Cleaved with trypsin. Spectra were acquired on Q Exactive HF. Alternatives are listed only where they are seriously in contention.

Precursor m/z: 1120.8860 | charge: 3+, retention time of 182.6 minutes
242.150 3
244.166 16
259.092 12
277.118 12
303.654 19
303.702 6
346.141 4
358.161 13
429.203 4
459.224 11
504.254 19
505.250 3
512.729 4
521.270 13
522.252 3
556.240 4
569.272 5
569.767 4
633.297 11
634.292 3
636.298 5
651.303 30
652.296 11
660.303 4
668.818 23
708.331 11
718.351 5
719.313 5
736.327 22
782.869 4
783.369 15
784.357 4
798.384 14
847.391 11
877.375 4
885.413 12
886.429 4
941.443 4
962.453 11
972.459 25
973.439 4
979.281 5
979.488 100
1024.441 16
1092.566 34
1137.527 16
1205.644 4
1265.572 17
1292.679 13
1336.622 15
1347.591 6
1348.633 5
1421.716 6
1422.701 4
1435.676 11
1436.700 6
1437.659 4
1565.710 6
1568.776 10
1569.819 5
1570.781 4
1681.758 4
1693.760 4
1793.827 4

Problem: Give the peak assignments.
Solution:
244.166	y2
521.270	y4
636.298	y5
783.369	y6
979.488	y8
1092.566	y9
1205.644	y10
1292.679	y11
1421.716	y12
1568.776	y13
522.252	b5
877.375	b8
1024.441	b9
512.729	b9(2+)
1137.527	b10
569.272	b10(2+)
1265.572	b11
633.297	b11(2+)
1336.622	b12
668.818	b12(2+)
1435.676	b13
718.351	b13(2+)
782.869	b14(2+)
1693.760	b15
847.391	b15(2+)
504.254	y4-17
962.453	y8-17
660.303	b12-17(2+)
242.150	internal LQ
259.092	internal EE
277.118	internal EF
358.161	internal VEE
459.224	internal PVFD
736.327	internal PVFDNY

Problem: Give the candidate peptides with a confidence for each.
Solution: AQNAHEPEFLQAVEEVFESLIPVFDNYPK
Confidence in the match: 0.99